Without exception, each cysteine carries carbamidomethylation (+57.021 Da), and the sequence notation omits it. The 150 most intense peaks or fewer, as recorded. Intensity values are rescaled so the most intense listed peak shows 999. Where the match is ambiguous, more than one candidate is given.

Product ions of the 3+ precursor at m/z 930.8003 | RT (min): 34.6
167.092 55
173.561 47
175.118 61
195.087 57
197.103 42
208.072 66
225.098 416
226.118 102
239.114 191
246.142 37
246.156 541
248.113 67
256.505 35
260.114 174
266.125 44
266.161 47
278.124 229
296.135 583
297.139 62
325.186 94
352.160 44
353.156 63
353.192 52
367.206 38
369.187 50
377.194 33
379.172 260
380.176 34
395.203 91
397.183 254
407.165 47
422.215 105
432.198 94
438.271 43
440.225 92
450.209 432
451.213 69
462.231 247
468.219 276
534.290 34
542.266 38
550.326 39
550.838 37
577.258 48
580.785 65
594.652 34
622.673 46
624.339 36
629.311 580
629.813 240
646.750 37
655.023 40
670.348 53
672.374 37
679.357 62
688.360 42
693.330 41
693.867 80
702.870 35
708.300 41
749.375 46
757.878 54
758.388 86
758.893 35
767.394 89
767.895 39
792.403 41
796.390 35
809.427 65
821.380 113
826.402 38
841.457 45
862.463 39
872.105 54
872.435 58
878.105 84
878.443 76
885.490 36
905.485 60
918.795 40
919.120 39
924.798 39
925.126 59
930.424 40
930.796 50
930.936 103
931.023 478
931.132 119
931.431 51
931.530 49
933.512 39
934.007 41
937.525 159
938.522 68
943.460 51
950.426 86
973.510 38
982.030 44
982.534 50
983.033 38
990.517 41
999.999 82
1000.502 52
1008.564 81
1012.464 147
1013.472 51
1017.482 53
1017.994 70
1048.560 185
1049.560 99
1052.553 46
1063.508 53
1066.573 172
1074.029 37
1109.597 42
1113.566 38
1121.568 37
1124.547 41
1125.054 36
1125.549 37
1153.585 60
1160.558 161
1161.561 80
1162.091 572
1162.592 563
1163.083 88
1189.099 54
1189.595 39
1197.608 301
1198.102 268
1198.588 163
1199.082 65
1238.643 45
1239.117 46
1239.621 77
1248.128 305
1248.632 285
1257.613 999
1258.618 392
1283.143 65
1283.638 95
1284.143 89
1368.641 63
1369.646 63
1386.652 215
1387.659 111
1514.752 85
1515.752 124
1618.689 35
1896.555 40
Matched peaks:
175.118: y1 +R
246.156: y2 +A
462.231: y4 +TD
577.258: y5 +D
708.300: y6 +M
821.380: y7 +L
950.426: y8 +E
1063.508: y9 +L
1160.558: y10 +P
580.785: y10^2
1257.613: y11 +P
629.311: y11^2
1386.652: y12 +E
1514.752: y13 +K
757.878: y13^2
826.402: y14^2 +H
943.460: y16^2 +FS
999.999: y17^2 +L
1113.566: y19^2 +QV
1162.091: y20^2 +P
1197.608: y21^2 +A
1248.128: y22^2 +T
878.105: y23^3 +H
296.135: b3 +ASH
397.183: b4 +T
468.219: b5 +A
693.330: b7 +PQ
792.403: b8 +V
905.485: b9 +L
1052.553: b10 +F
702.870: b13^2 +SHK
767.394: b14^2 +E
1368.641: y12-H2O
1153.585: y20-NH3^2
1189.099: y21-NH3^2
1239.117: y22-H2O^2
278.124: b3-H2O
379.172: b4-H2O
450.209: b5-H2O
1121.568: b11-H2O
693.867: b13-H2O^2
758.388: b14-H2O^2
369.187: a4
440.225: a5
924.798: precursor-H2O^3
930.796: precursor^3
197.103: int(SH-CO)
225.098: int(SH)
226.118: int(PQ)
239.114: int(HT)
266.161: int(HK)
325.186: int(PQV)
353.192: int(SHK)
377.194: int(HKE-H2O)
395.203: int(HKE)
438.271: int(PQVL)
550.326: int(PPLEL)
672.374: int(PQVLFS)
297.139: b3 13C
380.176: b4-H2O 13C
451.213: b5-H2O 13C
629.813: y11^2 13C
758.893: b14-H2O^2 13C
767.895: b14^2 13C
878.443: y23^3 13C
925.126: precursor-H2O^3 13C
931.132: precursor^3 13C
1000.502: y17^2 13C
1161.561: y10 13C
1162.592: y20^2 13C
1163.083: y20^2 13C2
1189.595: y21-NH3^2 13C
1198.102: y21^2 13C
1239.621: y22-H2O^2 13C
1248.632: y22^2 13C
1258.618: y11 13C
1369.646: y12-H2O 13C
1387.659: y12 13C
1515.752: y13 13C
Assignment: ASHTAPQVLFSHKEPPLELMDTDAR
Chance of being right: 99%
Elemental formula: C122H192N34O39S | Mass error: -0.6 ppm | Explained intensity: 71% | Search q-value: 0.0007

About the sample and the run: The protease used was trypsin. Instrument: Orbitrap Fusion.